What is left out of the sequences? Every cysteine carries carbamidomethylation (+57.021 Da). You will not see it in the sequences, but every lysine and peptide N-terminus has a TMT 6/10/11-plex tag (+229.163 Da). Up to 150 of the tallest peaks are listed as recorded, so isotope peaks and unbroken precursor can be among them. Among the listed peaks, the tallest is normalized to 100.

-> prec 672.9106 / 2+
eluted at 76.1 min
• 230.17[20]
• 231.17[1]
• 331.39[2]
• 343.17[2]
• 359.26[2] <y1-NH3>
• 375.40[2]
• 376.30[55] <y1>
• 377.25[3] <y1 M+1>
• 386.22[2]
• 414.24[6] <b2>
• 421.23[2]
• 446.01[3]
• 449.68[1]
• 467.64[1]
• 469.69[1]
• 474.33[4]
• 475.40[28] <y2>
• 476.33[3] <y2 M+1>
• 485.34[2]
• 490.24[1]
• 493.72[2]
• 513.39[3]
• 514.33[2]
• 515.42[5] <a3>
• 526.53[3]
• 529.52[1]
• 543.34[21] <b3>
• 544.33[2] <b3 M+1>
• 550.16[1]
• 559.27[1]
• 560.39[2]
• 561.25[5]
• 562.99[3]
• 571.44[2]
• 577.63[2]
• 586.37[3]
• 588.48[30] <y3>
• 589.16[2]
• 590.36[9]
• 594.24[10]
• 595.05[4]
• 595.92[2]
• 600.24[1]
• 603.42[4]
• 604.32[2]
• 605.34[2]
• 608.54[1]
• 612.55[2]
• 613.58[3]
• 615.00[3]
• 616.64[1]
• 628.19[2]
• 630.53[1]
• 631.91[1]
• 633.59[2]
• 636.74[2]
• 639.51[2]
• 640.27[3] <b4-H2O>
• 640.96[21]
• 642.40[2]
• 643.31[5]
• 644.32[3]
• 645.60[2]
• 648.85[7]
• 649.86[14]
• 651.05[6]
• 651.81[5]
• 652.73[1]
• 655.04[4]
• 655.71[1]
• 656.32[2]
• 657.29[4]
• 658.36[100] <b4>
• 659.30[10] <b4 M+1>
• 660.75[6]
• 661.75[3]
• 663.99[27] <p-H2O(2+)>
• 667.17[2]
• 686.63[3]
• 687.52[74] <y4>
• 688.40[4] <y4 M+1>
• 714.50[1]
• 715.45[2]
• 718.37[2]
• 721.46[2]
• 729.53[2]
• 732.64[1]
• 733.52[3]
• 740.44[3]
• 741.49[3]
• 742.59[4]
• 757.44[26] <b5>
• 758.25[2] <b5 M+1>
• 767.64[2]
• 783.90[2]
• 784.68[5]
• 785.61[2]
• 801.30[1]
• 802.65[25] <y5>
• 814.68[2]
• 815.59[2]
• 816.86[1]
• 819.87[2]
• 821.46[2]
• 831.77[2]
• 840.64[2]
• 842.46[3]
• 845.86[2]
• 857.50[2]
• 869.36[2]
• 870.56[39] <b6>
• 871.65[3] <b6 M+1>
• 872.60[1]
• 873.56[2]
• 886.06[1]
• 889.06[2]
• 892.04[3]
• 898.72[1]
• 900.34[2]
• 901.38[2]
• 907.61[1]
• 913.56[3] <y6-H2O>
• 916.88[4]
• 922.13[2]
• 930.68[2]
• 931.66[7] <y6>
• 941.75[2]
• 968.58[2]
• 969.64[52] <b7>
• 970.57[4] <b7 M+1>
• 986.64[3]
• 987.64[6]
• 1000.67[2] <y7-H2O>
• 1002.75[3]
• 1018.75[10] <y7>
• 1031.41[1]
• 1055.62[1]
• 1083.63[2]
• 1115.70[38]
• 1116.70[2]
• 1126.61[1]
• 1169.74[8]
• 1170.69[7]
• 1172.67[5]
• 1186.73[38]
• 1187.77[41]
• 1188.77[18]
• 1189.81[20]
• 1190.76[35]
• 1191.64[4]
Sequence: PSEDVLVK
Reliability: confident, 99%
Calculated mass: 1343.8066 Da
Precursor error: +0.0 ppm
Share of listed intensity explained: 50%
Neutral mass: 1343.807 Da
Stretches of unproven order: none

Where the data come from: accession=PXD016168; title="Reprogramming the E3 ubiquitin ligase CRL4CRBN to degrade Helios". Biological source: Homo sapiens. Conditions of this sample: run type: fraction series; strain: Jurkat; material: cells; health: T-cell acute lymphoblastic leukemia cell line; time: 4 hours; tmt channels: vehicle (DMSO) x3, ALV1 1 µM, ALV2 1 µM; fraction: 21. The proteins underwent trypsin digestion. Instrument = Orbitrap Fusion Lumos; fragmentation = CID. Fragment tolerance: 0.5 m/z.